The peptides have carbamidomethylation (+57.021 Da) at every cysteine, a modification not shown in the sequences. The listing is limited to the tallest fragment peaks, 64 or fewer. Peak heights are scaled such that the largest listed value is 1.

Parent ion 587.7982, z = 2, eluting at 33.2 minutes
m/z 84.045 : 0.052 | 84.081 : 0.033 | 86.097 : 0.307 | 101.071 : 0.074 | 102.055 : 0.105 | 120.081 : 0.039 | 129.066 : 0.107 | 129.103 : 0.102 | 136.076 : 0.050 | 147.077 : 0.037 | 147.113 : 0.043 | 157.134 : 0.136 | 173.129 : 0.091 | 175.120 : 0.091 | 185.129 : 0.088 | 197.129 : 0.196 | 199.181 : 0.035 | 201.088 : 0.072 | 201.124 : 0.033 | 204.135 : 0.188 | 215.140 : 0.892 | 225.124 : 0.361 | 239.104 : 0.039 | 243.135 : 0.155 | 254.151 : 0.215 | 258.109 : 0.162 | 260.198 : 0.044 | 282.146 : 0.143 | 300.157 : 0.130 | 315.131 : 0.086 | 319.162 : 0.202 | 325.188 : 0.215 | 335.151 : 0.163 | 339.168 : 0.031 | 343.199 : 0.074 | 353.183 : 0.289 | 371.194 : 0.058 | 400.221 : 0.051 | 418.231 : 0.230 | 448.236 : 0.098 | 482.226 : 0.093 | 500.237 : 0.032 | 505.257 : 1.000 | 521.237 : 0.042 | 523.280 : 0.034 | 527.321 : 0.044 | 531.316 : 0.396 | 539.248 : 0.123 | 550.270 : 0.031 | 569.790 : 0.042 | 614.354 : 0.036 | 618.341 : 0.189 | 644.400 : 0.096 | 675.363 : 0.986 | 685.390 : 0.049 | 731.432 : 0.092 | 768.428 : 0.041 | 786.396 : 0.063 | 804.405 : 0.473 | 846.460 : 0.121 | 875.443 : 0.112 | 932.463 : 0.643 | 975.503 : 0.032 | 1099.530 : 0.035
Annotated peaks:
175.12: y1
335.15: y2
448.24: y3
505.26: y4
618.34: y5
675.36: y6
804.41: y7
875.44: y8
932.46: y9
523.28: y10²⁺
243.14: b2
300.16: b3
371.19: b4
500.24: b5
786.40: y7-H2O
225.12: b2-H2O
282.15: b3-H2O
353.18: b4-H2O
482.23: b5-H2O
539.25: b6-H2O
102.06: a1
215.14: a2
343.20: a4
101.07: int. GA-CO
129.07: int. GA
201.09: int. AE
258.11: int. GAE
315.13: int. GAEG
84.05: imm(E-H2O)
86.10: imm(L/I)
Candidate: ELGAEGIGLCR, probability 0.99
Formula: C48H83N15O17S; Error: +0.5 ppm; Bond coverage: 10 of 10; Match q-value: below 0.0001; Precursor neutral mass: 1173.582 Da; Order taken from the database: none
Probably mixed in: LADKVSATEDSIIVDGK (3+), giving y1 147.11, b2 185.13, y2 204.14, y3 319.16, y4 418.23, b5 527.32, y5 531.32, b6 614.35, y6 644.40, b7 685.39, y7 731.43, y8 846.46, y9 975.50

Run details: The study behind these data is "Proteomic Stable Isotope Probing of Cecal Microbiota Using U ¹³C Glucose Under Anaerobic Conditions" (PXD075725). The peptides result from digestion with trypsin. Run on Orbitrap Fusion Lumos, fragmented with HCD.